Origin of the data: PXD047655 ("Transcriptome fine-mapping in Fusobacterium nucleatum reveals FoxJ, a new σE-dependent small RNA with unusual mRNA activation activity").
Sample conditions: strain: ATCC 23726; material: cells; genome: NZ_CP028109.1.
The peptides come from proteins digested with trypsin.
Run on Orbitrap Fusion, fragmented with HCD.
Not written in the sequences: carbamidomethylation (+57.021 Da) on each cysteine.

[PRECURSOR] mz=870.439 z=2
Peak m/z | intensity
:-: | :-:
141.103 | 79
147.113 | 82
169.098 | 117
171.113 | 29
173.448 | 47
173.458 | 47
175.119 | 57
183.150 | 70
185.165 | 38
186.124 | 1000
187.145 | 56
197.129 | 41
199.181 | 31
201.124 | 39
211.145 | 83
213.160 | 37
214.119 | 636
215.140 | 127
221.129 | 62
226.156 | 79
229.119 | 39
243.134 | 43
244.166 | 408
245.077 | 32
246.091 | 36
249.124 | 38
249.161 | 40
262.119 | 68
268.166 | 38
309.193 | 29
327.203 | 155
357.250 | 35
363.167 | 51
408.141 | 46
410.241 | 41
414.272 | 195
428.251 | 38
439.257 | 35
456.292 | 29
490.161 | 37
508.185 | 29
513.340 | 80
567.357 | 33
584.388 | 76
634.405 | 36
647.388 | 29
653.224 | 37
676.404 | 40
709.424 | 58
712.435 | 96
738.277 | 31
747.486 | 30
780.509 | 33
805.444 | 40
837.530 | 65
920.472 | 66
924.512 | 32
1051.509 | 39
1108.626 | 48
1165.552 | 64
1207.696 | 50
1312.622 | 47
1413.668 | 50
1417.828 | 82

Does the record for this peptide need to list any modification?
No, none.

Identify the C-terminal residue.
K, lysine.

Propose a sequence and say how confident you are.
NVITFNMDEYVGLPK
Confidence: 99%

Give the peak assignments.
y1+ = 147.113; GL internal = 171.113; LP-CO internal = 183.150; VI-CO internal = 185.165; a2+ = 186.124; IT-CO internal = 187.145; IT-H2O internal = 197.129; LP internal = 211.145; VI internal = 213.160; b2+ = 214.119; IT internal = 215.140; TF-CO internal = 221.129; y2-H2O+ = 226.156; y2+ = 244.166; DE internal = 245.077; NM internal = 246.091; TF internal = 249.124; FN internal = 262.119; GLP internal = 268.166; b3-H2O+ = 309.193; b3+ = 327.203; y3+ = 357.250; TFN internal = 363.167; DEY internal = 408.141; b4-H2O+ = 410.241; y4+ = 414.272; b4+ = 428.251; NMDE internal = 490.161; FNMD internal = 508.185; y5+ = 513.340; y6+ = 676.404; y7+ = 805.444; y8+ = 920.472; y9+ = 1051.509; y10+ = 1165.552; y11+ = 1312.622; y12+ = 1413.668

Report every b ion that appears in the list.
b2, b3 and b4.